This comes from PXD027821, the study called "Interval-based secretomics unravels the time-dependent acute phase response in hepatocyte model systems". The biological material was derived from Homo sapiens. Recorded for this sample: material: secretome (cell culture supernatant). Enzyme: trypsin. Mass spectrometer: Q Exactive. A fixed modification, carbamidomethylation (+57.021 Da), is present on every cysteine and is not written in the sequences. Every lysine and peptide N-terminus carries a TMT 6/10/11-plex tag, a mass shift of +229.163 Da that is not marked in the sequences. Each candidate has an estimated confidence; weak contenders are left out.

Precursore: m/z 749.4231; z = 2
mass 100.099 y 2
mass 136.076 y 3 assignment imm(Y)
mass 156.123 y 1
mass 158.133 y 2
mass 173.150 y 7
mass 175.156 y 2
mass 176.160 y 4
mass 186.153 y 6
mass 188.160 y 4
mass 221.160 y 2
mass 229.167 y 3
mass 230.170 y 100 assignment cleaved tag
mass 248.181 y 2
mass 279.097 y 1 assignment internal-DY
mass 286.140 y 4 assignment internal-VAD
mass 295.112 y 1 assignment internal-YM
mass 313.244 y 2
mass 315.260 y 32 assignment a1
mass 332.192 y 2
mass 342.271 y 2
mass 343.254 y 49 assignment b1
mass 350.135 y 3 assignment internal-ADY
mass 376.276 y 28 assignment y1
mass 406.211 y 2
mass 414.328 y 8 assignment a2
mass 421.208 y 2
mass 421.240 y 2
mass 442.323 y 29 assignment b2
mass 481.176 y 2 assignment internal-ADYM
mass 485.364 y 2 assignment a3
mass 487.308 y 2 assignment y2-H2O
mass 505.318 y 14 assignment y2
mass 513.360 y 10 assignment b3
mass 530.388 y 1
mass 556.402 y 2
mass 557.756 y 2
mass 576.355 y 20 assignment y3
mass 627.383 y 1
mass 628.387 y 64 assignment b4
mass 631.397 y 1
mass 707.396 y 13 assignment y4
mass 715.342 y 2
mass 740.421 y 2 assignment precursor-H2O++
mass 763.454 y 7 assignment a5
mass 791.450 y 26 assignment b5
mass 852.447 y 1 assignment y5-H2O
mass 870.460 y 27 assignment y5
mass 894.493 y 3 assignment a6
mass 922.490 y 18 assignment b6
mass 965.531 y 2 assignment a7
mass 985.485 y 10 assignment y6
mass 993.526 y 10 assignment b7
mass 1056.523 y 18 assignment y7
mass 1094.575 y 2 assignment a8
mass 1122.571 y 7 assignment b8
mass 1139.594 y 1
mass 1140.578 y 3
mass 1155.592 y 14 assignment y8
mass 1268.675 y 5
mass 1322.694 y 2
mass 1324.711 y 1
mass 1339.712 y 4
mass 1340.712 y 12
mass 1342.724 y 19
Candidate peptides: {"LVADYMAEK": "99%"}
Modified residues: only the fixed ones
Share of listed intensity explained: 84%
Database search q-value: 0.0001
Protein match: Alcohol dehydrogenase 6 (ADH6, P28332)
Protein's organism: Homo sapiens
Order taken from the database: none